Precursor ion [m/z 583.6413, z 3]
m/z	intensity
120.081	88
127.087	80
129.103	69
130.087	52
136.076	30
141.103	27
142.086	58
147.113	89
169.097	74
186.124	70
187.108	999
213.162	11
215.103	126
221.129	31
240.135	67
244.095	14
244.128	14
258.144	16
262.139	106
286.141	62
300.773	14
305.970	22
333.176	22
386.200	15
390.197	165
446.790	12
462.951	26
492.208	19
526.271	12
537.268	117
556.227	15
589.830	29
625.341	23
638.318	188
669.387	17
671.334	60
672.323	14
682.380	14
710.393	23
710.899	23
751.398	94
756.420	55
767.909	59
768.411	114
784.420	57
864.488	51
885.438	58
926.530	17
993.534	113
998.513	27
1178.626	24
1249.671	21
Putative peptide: DVDGLAK(cam)ELITFGADK
Probability: 0.85
Other candidates: none of these, 0.15
PTMs: carbamidomethylation on K7
Chemical formula: C77H125N19O27
Calculated monoisotopic mass: 1747.8992 Da
Error: +1.6 ppm
Bonds covered: 13 of 15
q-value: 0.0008
Protein match: Alpha-subunit of electron transfer flavoprotein (etfA1, Q188I8)
Organism: Clostridioides difficile
Measured neutral mass: 1747.902 Da
Residues the ladder does not order: D1-V2, G4-L5
Peaks accounted for:
120.081	88	imm F
127.087	80	none
129.103	69	y1-H2O
130.087	52	y1-NH3
136.076	30	none
141.103	27	none
142.086	58	none
147.113	89	y1
169.097	74	none
186.124	70	none
187.108	999	a2
213.162	11	none
215.103	126	b2
221.129	31	none
240.135	67	none
244.095	14	int(GAD)
244.128	14	y2-H2O
258.144	16	none
262.139	106	y2
286.141	62	int(DGL)
300.773	14	none
305.970	22	none
333.176	22	y3
386.200	15	int(AK(cam)E)
390.197	165	y4
446.790	12	none
462.951	26	none
492.208	19	none
526.271	12	none
537.268	117	y5
556.227	15	none
589.830	29	y10^2+
625.341	23	y11^2+
638.318	188	y6
669.387	17	none
671.334	60	none
672.323	14	none
682.380	14	none
710.393	23	y13^2+
710.899	23	y13^2+ 13C
751.398	94	y7
756.420	55	none
767.909	59	y14^2+
768.411	114	none
784.420	57	none
864.488	51	y8
885.438	58	b8
926.530	17	none
993.534	113	y9
998.513	27	b9
1178.626	24	y10
1249.671	21	y11

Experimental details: Species of origin: Clostridioides difficile 630. Sample conditions: strain: 630; material: spores; extract: total spore proteins, urea 8 M. The digest was prepared with trypsin. Acquired on Q Exactive HF with HCD.